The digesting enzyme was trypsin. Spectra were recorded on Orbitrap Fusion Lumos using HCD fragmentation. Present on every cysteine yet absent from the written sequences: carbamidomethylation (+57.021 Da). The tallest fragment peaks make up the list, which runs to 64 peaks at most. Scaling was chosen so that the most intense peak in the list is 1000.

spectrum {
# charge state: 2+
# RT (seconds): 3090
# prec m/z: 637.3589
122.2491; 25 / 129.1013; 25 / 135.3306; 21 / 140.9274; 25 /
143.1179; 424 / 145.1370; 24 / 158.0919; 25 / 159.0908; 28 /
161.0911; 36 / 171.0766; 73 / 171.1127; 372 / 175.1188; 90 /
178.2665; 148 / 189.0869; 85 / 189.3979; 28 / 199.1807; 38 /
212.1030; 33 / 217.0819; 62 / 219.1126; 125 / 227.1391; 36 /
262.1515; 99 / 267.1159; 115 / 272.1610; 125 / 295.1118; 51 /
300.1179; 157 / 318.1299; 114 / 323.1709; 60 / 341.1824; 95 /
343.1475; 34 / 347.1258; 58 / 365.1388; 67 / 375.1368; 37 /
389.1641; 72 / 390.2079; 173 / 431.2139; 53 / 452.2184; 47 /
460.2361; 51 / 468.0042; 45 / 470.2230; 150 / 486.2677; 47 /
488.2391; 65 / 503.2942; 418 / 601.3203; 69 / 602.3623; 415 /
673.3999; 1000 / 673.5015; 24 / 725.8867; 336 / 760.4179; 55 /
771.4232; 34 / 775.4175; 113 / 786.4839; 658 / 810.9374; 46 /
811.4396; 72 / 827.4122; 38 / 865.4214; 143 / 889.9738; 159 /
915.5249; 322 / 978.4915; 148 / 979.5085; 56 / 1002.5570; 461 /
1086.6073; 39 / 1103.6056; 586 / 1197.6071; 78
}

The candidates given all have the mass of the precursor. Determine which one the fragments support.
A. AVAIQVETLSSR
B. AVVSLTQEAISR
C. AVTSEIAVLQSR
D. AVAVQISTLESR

Choice C (AVTSEIAVLQSR).

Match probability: 99%
Peaks accounted for: y1 175.1188; y2 262.1515; y3 390.2079; y4 503.2942; y5 602.3623; y6 673.3999; y7 786.4839; y8 915.5249; y9 1002.5570; y10 1103.6056; b2 171.1127; b3 272.1610; b5 488.2391; b6 601.3203; b8 771.4232; y1-NH3 158.0919; y4-NH3 486.2677; b4-H2O 341.1824; b5-H2O 470.2230; a2 143.1179; int(TS-CO) 161.0911; int(TS-H2O) 171.0766; int(TS) 189.0869; int(SE) 217.0819; int(TSE-H2O) 300.1179; int(TSE) 318.1299; int(TSEI) 431.2139